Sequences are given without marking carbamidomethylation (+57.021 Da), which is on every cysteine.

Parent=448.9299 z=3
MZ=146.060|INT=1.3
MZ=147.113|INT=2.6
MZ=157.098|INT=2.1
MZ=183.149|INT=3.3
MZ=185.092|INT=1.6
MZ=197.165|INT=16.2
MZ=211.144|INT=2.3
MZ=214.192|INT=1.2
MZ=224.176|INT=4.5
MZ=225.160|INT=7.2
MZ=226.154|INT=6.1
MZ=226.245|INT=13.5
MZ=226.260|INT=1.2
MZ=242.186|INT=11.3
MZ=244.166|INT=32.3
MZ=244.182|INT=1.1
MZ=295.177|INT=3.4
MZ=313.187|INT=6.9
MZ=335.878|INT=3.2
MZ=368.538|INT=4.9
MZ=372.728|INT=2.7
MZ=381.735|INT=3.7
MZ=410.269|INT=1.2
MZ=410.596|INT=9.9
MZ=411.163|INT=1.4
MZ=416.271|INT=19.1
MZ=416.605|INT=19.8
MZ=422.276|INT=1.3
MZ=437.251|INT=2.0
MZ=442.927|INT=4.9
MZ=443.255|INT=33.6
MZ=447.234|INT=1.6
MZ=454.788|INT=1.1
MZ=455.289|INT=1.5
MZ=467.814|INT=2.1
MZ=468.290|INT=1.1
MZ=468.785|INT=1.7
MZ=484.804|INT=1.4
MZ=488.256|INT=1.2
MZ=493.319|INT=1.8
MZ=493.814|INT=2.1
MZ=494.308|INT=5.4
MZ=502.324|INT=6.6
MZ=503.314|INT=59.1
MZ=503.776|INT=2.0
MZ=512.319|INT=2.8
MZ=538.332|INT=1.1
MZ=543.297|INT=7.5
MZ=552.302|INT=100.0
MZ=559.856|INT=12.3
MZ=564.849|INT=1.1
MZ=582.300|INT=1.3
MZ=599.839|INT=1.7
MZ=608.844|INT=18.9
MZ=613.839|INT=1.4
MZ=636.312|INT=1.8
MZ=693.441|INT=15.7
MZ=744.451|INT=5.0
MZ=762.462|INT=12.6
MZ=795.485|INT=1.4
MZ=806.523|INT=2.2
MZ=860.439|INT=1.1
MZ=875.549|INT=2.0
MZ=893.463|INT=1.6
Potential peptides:
  KLPLTRPKS[Phospho]PK | secure
Chemical formula: C58H106N17O17P; Theoretical neutral mass: 1343.7690 Da; Precursor error: -0.9 ppm; Matched intensity: 79%; Bond coverage: 9 of 10; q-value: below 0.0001; Residues the ladder does not order: T5-R6
Peak labels:
* 147.113 = y1
* 157.098 = y3-H3PO4++
* 183.149 = int LP-CO
* 211.144 = int LP
* 214.192 = a2
* 224.176 = b2-H2O
* 225.160 = b2-NH3
* 226.154 = y2-H2O
* 242.186 = b2
* 244.166 = y2
* 313.187 = y3-H3PO4
* 368.538 = y9+++
* 411.163 = y3
* 416.271 = precursor-H3PO4+++
* 416.605 = precursor-H3PO4+++ iso1
* 442.927 = precursor-H2O+++
* 443.255 = precursor-NH3+++
* 447.234 = y7++
* 454.788 = y8-H3PO4++
* 467.814 = b8++
* 468.290 = int PLTR
* 502.324 = b9-H3PO4++
* 503.314 = y9-H3PO4++
* 503.776 = y8++
* 538.332 = y5-H3PO4
* 543.297 = y9-H2O++
* 552.302 = y9++
* 559.856 = y10-H3PO4++
* 599.839 = b10++
* 608.844 = y10++
* 636.312 = y5
* 693.441 = int PLTRPK
* 795.485 = y7-H3PO4
* 806.523 = b7
* 893.463 = y7

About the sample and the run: Species: Arabidopsis thaliana. Sample conditions: strain: Col-0; genotype: wild type; material: shoot; treatment: abscisic acid (ABA); dose: 50 µM; time: 90 min; extract: phosphopeptide enrichment (HAMMOC). The proteins were cleaved with trypsin. Instrument and fragmentation method: Q Exactive, HCD.